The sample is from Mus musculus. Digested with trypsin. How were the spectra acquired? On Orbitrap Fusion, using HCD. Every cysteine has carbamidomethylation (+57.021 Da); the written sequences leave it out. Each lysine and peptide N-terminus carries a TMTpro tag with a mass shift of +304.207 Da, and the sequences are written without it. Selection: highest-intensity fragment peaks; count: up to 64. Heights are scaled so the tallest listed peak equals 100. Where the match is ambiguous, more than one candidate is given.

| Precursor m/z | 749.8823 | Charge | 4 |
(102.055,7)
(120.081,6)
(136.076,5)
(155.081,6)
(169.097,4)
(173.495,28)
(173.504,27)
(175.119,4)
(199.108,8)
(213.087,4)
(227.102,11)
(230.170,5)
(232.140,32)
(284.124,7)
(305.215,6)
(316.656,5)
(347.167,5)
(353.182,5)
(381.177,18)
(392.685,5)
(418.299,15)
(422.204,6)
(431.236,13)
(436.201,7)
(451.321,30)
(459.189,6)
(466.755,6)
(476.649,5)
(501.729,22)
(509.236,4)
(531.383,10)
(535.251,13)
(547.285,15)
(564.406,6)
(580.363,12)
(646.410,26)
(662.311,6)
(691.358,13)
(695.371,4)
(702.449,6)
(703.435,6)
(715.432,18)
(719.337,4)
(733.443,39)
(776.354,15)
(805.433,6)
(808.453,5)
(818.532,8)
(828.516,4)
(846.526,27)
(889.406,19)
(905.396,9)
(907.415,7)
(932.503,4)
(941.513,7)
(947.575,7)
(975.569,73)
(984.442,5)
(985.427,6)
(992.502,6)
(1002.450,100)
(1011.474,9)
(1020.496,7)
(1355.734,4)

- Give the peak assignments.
  - y1, 175.119
- y2, 232.140
- y3, 347.167
- y5, 547.285
- y6, 662.311
- y7, 776.354
- y8, 905.396
- y9, 1002.450
- y9++, 501.729
- y20++, 1011.474
- b1, 418.299
- b2, 531.383
- b3, 646.410
- b4, 733.443
- b5, 846.526
- b6, 975.569
- b10, 1355.734
- y9-H2O, 984.442
- y9-NH3, 985.427
- b4-H2O, 715.432
- b5-H2O, 828.516
- a5, 818.532
- a6, 947.575
- internal PG, 155.081
- internal EP-CO, 199.108
- internal EP, 227.102
- internal PGE, 284.124
- internal EPPG, 381.177
- internal PPGEPG, 535.251
- immonium E, 102.055
- tag ion, 305.215

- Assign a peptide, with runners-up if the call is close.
  LLDSLEPPGEPGPSTSIPENDTVDGR
Confidence in the match: confident